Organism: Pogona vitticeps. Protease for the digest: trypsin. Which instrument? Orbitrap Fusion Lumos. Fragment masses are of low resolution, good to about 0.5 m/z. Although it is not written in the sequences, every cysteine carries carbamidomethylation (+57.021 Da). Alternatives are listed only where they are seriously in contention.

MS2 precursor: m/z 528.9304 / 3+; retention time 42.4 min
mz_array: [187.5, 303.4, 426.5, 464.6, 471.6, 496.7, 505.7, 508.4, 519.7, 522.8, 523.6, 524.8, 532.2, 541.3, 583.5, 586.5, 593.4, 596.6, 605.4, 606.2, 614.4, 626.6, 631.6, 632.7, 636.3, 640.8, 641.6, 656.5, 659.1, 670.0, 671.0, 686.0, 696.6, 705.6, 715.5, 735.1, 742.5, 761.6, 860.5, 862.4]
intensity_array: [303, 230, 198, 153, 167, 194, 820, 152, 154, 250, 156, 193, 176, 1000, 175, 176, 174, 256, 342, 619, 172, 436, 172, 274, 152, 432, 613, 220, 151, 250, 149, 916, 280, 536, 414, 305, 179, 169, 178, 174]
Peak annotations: 715.5 (y7), 862.4 (y8), 586.5 (y11(2+)), 686.0 (y13(2+)), 742.5 (y14(2+)), 519.7 (b10(2+)), 705.6 (b14(2+))
Proposed sequence: TLAQGDHFPAGEVSR
Estimated confidence: fairly confident, 95%
Modifications: none
Monoisotopic mass: 1583.7692 Da
Mass error: +0.1 ppm
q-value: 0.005
Protein's organism: Pogona vitticeps
Precursor neutral mass: 1583.769 Da